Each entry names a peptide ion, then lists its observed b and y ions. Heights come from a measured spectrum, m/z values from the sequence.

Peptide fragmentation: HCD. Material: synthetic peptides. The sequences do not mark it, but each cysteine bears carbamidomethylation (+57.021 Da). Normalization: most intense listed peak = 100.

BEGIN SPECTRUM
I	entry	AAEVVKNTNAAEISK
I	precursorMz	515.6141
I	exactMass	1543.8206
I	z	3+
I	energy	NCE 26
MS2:
143.081 <43> <b2>
147.113 <3> <y1>
234.145 <10> <y2>
272.124 <24> <b3>
309.676 <2> <y6^2+>
347.229 <8> <y3>
371.193 <8> <b4>
464.248 <3> <b9^2+>
470.261 <2> <b5>
476.271 <11> <y4>
499.767 <2> <b10^2+>
538.291 <32> <y10^2+>
547.309 <20> <y5>
587.825 <56> <y11^2+>
618.346 <19> <y6>
637.359 <56> <y12^2+>
701.880 <100> <y13^2+>
712.399 <2> <b7>
732.389 <8> <y7>
737.399 <17> <y14^2+>
813.446 <3> <b8>
833.436 <5> <y8>
927.489 <2> <b9>
947.479 <13> <y9>
1075.574 <4> <y10>
END SPECTRUM

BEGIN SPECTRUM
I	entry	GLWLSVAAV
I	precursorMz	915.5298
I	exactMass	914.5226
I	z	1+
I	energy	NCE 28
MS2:
171.113 <2> <b2>
189.123 <5> <y2>
260.160 <6> <y3>
357.192 <100> <b3>
359.229 <2> <y4>
446.261 <3> <y5>
470.276 <32> <b4>
557.308 <41> <b5>
559.345 <3> <y6>
656.377 <25> <b6>
727.414 <31> <b7>
745.424 <2> <y7>
798.451 <23> <b8>
END SPECTRUM

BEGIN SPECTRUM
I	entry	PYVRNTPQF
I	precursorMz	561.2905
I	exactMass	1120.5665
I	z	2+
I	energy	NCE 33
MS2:
166.086 <41> <y1>
261.123 <29> <b2>
294.145 <6> <y2>
360.192 <4> <b3>
366.195 <43> <b6^2+>
391.198 <37> <y3>
414.722 <25> <b7^2+>
478.751 <34> <b8^2+>
516.293 <7> <b4>
630.336 <13> <b5>
731.383 <100> <b6>
762.389 <18> <y6>
861.458 <56> <y7>
956.495 <33> <b8>
1024.521 <52> <y8>
END SPECTRUM

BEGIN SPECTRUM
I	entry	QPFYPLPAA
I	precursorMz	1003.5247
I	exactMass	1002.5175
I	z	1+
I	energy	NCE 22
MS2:
258.145 <49> <y3>
373.187 <6> <b3>
468.282 <100> <y5>
536.250 <43> <b4>
631.345 <21> <y6>
746.387 <69> <b6>
778.413 <17> <y7>
875.466 <7> <y8>
914.477 <15> <b8>
END SPECTRUM

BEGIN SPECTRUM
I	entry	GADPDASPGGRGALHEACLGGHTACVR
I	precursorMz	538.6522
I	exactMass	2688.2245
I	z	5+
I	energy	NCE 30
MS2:
129.066 <56> <b2>
175.119 <7> <y1>
244.093 <42> <b3>
372.185 <9> <y6^2+>
400.695 <4> <y7^2+>
429.206 <12> <y8^2+>
434.218 <9> <y3>
485.748 <11> <y9^2+>
489.891 <9> <y13^3+>
505.255 <25> <y4>
565.763 <15> <y10^2+>
601.282 <28> <y11^2+>
606.303 <42> <y5>
641.313 <8> <y18^3+>
660.320 <8> <y19^3+>
665.803 <18> <y12^2+>
692.671 <100> <y20^3+>
721.681 <32> <y21^3+>
734.333 <6> <y13^2+>
743.362 <8> <y6>
745.360 <45> <y22^3+>
783.703 <56> <y23^3+>
800.383 <8> <y7>
857.405 <28> <y8>
970.489 <9> <y9>
1130.519 <2> <y10>
1201.557 <4> <y11>
END SPECTRUM

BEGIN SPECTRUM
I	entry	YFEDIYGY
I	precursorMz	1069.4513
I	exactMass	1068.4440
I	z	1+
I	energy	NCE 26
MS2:
182.081 <3> <y1>
239.103 <2> <y2>
311.139 <27> <b2>
402.166 <14> <y3>
440.182 <16> <b3>
515.250 <4> <y4>
555.209 <100> <b4>
630.277 <2> <y5>
668.293 <51> <b5>
759.320 <3> <y6>
831.356 <18> <b6>
888.377 <9> <b7>
END SPECTRUM

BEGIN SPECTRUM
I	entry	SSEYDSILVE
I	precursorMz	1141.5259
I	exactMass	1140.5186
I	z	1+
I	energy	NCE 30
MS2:
175.071 <19> <b2>
247.129 <28> <y2>
304.114 <79> <b3>
360.213 <8> <y3>
467.177 <53> <b4>
582.204 <100> <b5>
669.236 <80> <b6>
782.320 <56> <b7>
895.404 <30> <b8>
END SPECTRUM